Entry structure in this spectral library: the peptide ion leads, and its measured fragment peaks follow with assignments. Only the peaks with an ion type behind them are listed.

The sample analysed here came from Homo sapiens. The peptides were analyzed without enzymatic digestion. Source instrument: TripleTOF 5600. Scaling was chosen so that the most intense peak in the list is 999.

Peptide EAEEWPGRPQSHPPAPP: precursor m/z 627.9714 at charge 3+
[
110.073|28 immonium H
116.072|40 y1
155.082|67 int. PG
159.092|120 immonium W
173.093|77 a2
183.077|82 b2-H2O
195.114|57 y2-H2O
201.087|74 b2
213.123|538 y2
241.082|150 int. EE-H2O
259.092|150 int. EE
266.151|141 y3-H2O
284.161|19 y3
288.135|21 int. EW-CO
298.120|35 int. EW-H2O
311.184|62 int. PGR
312.120|141 b3-H2O
316.128|28 int. EW
330.131|63 b3
381.211|48 y4
427.164|27 int. EEW-H2O
441.163|154 b4-H2O
445.175|22 int. EEW
459.175|46 b4
478.267|476 y5
497.266|19 int. WPGR
617.262|24 a5
623.327|32 int. PGRPQS
645.260|44 b5
927.473|68 y9
1122.587|39 y11-H2O
1140.580|89 y11
1237.643|999 y12
1249.574|20 b11-H2O
1386.635|91 b12-H2O
1404.642|38 b12
1423.715|386 y13
1534.760|29 y14-H2O
1552.773|181 y14
1651.772|333 b15-H2O
1669.782|147 b15
1681.819|200 y15
1752.844|30 y16
1881.898|181 parent
]
Confidence: very high

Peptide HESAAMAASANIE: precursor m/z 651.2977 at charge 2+
[
110.072|444 immonium H
261.140|519 y2
273.121|326 int. SAN
354.140|481 b3
425.176|303 b4
455.203|508 b10-H2O++
496.219|623 b5
521.218|332 b11++
627.257|770 b6
698.293|747 b7
769.326|677 b8
838.345|635 b9-H2O
856.365|279 b9
909.382|999 b10-H2O
927.399|244 b10
1041.439|379 b11
1154.539|786 b12
]
Confidence: very high

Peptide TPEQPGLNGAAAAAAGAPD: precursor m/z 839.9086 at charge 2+
[
231.096|999 y2
355.163|75 int. PEQ
456.209|78 b4
610.294|33 b6
723.362|66 b7
837.407|37 b8
894.427|254 b9
965.472|206 b10
1036.511|57 b11
1089.550|33 b12-H2O
1107.525|272 b12
1160.590|41 b13-H2O
1178.581|36 b13
1249.613|97 b14
1320.663|47 b15
1430.707|44 b17-H2O
1448.719|113 b17
]
Confidence: very high

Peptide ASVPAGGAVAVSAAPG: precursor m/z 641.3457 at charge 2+
[
159.078|30 b2
173.092|999 y2
226.118|53 y3-H2O
240.134|190 b3-H2O
244.127|96 y3
258.144|32 b3
283.140|95 int. PAGG
337.185|23 b4-H2O
354.177|279 int. PAGGA
402.197|24 y5
453.246|309 int. PAGGAV
522.267|110 b7-H2O
540.273|22 b7
593.297|124 b8-H2O
611.318|54 b8
692.381|136 b9-H2O
710.376|120 b9
763.415|171 b10-H2O
781.415|129 b10
852.493|74 a11
862.481|71 b11-H2O
880.499|40 b11
949.520|51 b12-H2O
1020.559|78 b13-H2O
1024.554|28 y13
1091.592|212 b14-H2O
1109.587|100 b14
]
Confidence: very high